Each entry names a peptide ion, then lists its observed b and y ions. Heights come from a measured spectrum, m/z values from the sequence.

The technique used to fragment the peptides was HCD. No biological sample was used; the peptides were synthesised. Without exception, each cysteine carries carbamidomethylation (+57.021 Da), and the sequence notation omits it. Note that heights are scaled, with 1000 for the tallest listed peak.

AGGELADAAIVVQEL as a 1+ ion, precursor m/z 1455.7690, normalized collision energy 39
129.07[80] b2
132.10[100] y1
186.09[210] b3
315.13[1000] b4
389.20[30] y3
428.21[850] b5
499.25[580] b6
614.28[450] b7
685.32[680] b8
756.35[410] b9
869.44[40] b10

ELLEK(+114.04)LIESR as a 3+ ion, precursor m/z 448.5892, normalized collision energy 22
175.12[20] y1
243.13[160] b2
252.64[150] y4++
262.15[170] y2
309.18[40] y5++
364.20[10] b5++
391.19[1000] y3
420.74[20] b6++
430.25[190] y6++
485.26[140] b4
494.77[100] y7++
504.28[770] y4
551.32[310] y8++
607.86[20] y9++
617.36[180] y5
727.40[20] b5
840.48[60] b6
859.50[10] y6

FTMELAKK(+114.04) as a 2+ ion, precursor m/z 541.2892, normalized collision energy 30
249.12[510] b2
261.16[210] y1
380.16[30] b3
389.25[330] y2
417.23[110] y6++
460.29[470] y3
467.75[60] y7++
509.21[70] b4
573.37[560] y4
622.29[20] b5
702.41[630] y5
833.45[1000] y6
934.50[220] y7

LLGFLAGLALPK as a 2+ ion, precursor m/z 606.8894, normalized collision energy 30
147.11[20] y1
227.18[460] b2
244.17[390] y2
284.20[260] b3
357.25[120] y3
428.29[60] y4
431.27[140] b4
544.35[30] b5
598.39[280] y6
669.43[460] y7
782.51[400] y8
856.53[40] b9
929.58[120] y9
969.61[30] b10
986.60[1000] y10
1099.69[70] y11

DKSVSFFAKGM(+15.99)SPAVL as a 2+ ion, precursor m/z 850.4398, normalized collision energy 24
132.10[10] y1
231.17[60] y2
244.13[170] b2
331.16[100] b3
399.26[210] y4
430.23[180] b4
486.29[50] y5
517.26[70] b5
651.31[40] b12++
664.33[100] b6
690.35[50] y7
699.84[30] b13++
735.36[390] b14++
784.89[1000] b15++
792.93[100] y15++
811.40[110] b7
818.44[610] y8
882.44[90] b8
889.48[150] y9
1010.53[100] b9
1036.55[110] y10
1067.55[20] b10
1183.62[80] y11
1214.59[50] b11
1270.65[160] y12
1301.62[70] b12
1369.72[30] y13
1456.75[30] y14

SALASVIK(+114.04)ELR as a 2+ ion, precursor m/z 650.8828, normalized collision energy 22
175.12[430] y1
272.16[430] b3
288.20[260] y2
343.20[610] b4
417.25[450] y3
430.23[260] b5
515.31[360] y8++
529.30[280] b6
571.85[710] y9++
642.38[590] b7
659.38[580] y4
772.47[970] y5
871.54[370] y6
884.52[300] b8
958.57[1000] y7
1013.56[150] b9
1029.61[560] y8
1126.65[250] b10

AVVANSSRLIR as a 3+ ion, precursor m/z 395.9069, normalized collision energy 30
171.11[120] b2
175.12[120] y1
288.20[20] y2
366.23[10] y6++
423.25[70] y7++
458.77[340] y8++
508.30[1000] y9++
557.84[50] y10++